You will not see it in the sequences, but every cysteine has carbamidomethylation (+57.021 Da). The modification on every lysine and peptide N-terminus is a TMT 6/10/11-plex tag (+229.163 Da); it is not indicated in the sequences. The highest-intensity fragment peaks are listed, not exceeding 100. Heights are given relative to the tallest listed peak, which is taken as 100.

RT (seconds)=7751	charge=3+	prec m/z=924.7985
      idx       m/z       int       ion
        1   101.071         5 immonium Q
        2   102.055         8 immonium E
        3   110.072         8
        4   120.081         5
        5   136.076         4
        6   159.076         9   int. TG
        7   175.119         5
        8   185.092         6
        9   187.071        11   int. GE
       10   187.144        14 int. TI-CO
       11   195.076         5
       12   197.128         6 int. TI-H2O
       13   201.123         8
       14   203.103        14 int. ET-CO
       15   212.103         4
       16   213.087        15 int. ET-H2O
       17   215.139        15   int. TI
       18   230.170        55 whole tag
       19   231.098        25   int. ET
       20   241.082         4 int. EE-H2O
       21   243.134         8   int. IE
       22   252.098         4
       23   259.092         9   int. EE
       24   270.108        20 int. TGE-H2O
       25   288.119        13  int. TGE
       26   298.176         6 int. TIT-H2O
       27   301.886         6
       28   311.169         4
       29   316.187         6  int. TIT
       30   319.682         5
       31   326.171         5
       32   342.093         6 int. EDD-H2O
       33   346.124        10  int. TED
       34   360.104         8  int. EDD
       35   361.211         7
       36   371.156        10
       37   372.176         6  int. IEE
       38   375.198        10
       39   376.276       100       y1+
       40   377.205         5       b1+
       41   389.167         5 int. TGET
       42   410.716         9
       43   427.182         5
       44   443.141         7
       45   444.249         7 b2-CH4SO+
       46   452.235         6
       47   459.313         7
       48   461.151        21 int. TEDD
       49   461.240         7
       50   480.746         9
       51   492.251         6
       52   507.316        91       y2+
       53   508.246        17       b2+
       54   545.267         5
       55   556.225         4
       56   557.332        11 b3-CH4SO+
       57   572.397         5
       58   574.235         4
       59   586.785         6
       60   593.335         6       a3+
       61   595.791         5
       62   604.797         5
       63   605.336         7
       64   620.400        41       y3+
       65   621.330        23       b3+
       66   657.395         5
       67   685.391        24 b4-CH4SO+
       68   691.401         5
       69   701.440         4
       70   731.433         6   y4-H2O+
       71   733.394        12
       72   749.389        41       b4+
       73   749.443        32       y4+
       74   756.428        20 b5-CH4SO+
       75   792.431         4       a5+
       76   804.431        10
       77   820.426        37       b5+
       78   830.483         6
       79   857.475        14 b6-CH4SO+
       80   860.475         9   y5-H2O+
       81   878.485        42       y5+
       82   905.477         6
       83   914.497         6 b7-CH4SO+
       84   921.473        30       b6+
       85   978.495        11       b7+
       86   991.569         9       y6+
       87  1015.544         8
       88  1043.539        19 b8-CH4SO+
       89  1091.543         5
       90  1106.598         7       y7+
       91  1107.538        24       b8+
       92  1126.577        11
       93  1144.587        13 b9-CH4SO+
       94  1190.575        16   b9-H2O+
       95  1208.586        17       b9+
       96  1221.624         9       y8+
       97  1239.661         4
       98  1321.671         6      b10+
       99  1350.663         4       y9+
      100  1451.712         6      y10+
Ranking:
- M(ox)MLQATGETITEDDIEELMK: 50%
- MM(ox)LQATGETITEDDIEELMK: 50%
The doubt is over which residue is modified.
Precursor neutral mass: 2771.374 Da

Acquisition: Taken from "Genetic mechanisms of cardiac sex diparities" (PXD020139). The sample was obtained from Mus musculus. The sample: material: heart; mixed conditions: sexes and strains or genotypes in one TMT set; fraction: 3. The peptides come from proteins digested with trypsin. Spectra were acquired by HCD fragmentation; the instrument was Q Exactive HF.